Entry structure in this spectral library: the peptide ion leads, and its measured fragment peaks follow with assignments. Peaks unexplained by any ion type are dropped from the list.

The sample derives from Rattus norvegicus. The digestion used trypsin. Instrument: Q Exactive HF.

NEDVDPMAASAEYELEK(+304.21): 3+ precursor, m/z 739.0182
136.076 67 imm. Y
159.076 6 int AS
201.087 7 int AE
201.105 5 int PM-CO
215.139 9 int EL-CO
216.098 13 a2
226.082 8 b2-H2O
229.100 7 int PM
243.134 5 int EL
244.093 27 b2
265.118 13 int EY-CO
288.119 8 int SAE
293.113 18 int EY
300.137 14 int PMA
305.214 13 intact tag
344.129 5 int DPM
359.120 22 b3
371.175 10 int PMAA
415.164 8 int DPMA
451.320 99 y1
562.352 22 y2-H2O
573.213 10 b5
580.362 100 y2
670.268 8 b6
693.447 64 y3
773.317 5 a7
801.308 20 b7
804.480 9 y4-H2O
822.489 30 y4
855.319 6 b8-NH3
872.344 26 b8
926.356 5 b9-NH3
943.382 17 b9
985.553 18 y5
1012.404 16 b10-H2O
1030.413 6 b10
1083.440 8 b11-H2O
1114.596 7 y6
1230.492 8 b12
1272.668 5 y8
Est. probability: 0.99

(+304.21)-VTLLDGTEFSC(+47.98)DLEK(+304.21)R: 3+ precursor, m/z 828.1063
120.081 19 imm. F
175.119 51 y1
304.214 100 y2 2+
376.288 8 a1
404.283 30 b1
505.330 21 b2
562.352 5 int EK(+304.21)
600.404 5 b3-H2O
607.421 8 y2
618.414 30 b3
718.453 7 y3-H2O
731.499 26 b4
736.463 85 y3
846.525 38 b5
849.547 80 y4
903.547 11 b6
964.574 90 y5
986.584 7 b7-H2O
1004.595 15 b7
1115.567 10 y6
1115.627 7 b8-H2O
1133.640 21 b8
1202.600 8 y7
1280.707 12 b9
1349.734 7 b10-H2O
1367.738 13 b10
Est. probability: 0.90

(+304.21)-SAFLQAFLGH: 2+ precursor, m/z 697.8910
110.071 59 imm. H
120.081 41 imm. F
156.077 100 y1
195.088 16 y2-H2O
213.098 72 y2
242.150 8 int LQ
305.214 5 intact tag
326.182 17 y3
392.246 9 b1
463.283 18 b2
473.250 8 y4
544.288 6 y5
582.357 8 a3
610.352 77 b3
695.441 8 a4
723.436 81 b4
823.499 8 a5
851.494 67 b5
894.536 6 a6
922.531 79 b6
1041.605 13 a7
1069.600 32 b7
1182.683 8 b8
1221.701 6 b9-H2O
1239.713 6 b9
1394.775 8 parent
Est. probability: 0.99

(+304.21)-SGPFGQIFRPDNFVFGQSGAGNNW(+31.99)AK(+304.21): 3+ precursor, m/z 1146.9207
305.214 6 intact tag
392.246 7 b1
449.268 4 b2
451.320 12 y1
522.357 6 y2
693.389 4 b4
723.400 7 y3-NH3
740.426 5 y3
854.469 6 y4
878.468 6 b6
968.513 3 y5
991.553 4 b7
1025.533 9 y6
1096.571 3 y7
1134.580 3 b18-H2O 2+
1138.618 4 b8
1153.591 6 y8
1240.624 7 y9
1277.701 4 b9-NH3
1294.722 4 b9
1350.170 2 b23 2+
1350.675 8 y10-H2O
1425.704 5 y11
1506.802 30 b11
1572.772 5 y12
1620.844 4 b12
1739.920 5 a13
1767.913 8 b13
1838.988 6 a14
1866.981 12 b14
1932.952 2 y15
2014.048 8 b15
2071.072 4 b16
2171.138 3 a17
2199.130 8 b17
2286.160 4 b18
2343.182 5 b19
2414.221 5 b20
2448.200 2 y19
2471.245 3 b21
2585.287 3 b22
2746.360 3 y22
2889.389 3 a24
2917.396 3 b24
2988.433 3 b25
2990.473 4 y24
3047.502 5 y25
3438.744 100 parent
Est. probability: 0.90